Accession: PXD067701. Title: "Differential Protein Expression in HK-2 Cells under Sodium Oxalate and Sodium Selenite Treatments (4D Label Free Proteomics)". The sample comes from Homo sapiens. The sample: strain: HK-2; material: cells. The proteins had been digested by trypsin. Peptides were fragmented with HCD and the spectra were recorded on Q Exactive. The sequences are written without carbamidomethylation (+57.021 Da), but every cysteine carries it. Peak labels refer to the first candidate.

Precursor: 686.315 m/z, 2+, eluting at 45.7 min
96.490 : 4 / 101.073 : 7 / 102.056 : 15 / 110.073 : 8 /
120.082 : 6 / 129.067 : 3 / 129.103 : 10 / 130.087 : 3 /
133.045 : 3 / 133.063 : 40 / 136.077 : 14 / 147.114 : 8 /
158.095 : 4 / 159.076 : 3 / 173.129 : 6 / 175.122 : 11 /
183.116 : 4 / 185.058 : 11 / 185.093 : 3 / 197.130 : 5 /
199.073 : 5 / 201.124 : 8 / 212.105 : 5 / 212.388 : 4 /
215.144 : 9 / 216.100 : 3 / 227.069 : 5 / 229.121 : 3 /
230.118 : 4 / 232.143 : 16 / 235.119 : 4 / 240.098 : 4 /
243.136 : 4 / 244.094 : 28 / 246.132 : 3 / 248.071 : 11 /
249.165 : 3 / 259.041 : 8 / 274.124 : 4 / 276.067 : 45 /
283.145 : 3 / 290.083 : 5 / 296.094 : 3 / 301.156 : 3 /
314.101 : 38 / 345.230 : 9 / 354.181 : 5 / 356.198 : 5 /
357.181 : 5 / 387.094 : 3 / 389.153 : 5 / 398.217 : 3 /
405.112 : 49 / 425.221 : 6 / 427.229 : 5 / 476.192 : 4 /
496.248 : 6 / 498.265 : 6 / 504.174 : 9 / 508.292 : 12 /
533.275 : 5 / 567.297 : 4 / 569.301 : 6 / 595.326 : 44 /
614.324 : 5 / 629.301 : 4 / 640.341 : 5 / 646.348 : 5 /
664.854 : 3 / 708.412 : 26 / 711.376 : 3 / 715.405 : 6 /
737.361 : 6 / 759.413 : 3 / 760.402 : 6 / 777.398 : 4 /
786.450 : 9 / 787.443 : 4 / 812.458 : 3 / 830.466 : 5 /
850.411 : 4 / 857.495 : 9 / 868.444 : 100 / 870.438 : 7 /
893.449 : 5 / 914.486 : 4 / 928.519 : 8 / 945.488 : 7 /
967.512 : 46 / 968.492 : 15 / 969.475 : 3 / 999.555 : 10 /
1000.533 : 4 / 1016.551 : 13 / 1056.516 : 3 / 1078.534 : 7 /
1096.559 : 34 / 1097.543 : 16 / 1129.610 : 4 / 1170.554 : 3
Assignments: 102.056 -> imm E, 133.045 -> imm C(cam), 136.077 -> imm Y, 158.095 -> y1-NH3, 173.129 -> internal IS-CO, 175.122 -> y1, 183.116 -> internal IS-H2O, 201.124 -> internal IS, 229.121 -> internal EV, 232.143 -> y2, 246.132 -> internal CI-CO, 248.071 -> a2, 274.124 -> internal CI, 276.067 -> b2, 290.083 -> internal CE, 345.230 -> y3, 389.153 -> internal CEV, 405.112 -> b3, 508.292 -> y4, 595.326 -> y5, 708.412 -> y6, 868.444 -> y7, 967.512 -> y8, 1096.559 -> y9
Candidates, best first:
1. DCEVCISYLGR (0.99)
Chemical formula: C56H90N16O20S2; Calculated mass: 1370.5959 Da; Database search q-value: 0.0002; Protein match: Mesencephalic astrocyte-derived neurotrophic factor (MANF, P55145); Residues: 29-39; Taxon: Homo sapiens; Neutral mass: 1370.615 Da